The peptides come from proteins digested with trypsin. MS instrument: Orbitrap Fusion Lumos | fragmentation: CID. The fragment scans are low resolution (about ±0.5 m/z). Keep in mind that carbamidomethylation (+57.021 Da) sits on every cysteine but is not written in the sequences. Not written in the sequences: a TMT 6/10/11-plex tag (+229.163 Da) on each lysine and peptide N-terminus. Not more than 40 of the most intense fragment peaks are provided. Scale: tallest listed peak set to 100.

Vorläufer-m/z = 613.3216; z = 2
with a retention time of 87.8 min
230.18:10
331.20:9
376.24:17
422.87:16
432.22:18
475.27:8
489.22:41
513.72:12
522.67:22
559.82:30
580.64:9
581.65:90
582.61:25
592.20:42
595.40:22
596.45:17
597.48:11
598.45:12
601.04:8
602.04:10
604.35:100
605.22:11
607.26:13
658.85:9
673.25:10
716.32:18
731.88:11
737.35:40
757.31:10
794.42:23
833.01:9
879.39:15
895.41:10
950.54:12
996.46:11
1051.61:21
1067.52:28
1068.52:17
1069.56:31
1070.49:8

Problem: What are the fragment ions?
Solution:
y(6)+ 737.35
b(3)+ 489.22
b(5)+ 716.32
b(6)+ 879.39
b(7)+ 950.54
b(8)+ 1051.61
y(5)-NH3+ 607.26
precursor-H2O++ 604.35

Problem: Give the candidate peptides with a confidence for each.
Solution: GSDLNYATR
Est. probability: 0.99

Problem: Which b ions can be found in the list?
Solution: b3, b5, b6, b7 and b8.

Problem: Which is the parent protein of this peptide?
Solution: Eukaryotic translation initiation factor 3 subunit A (Eif3a, Q1JU68), residues 494 to 502.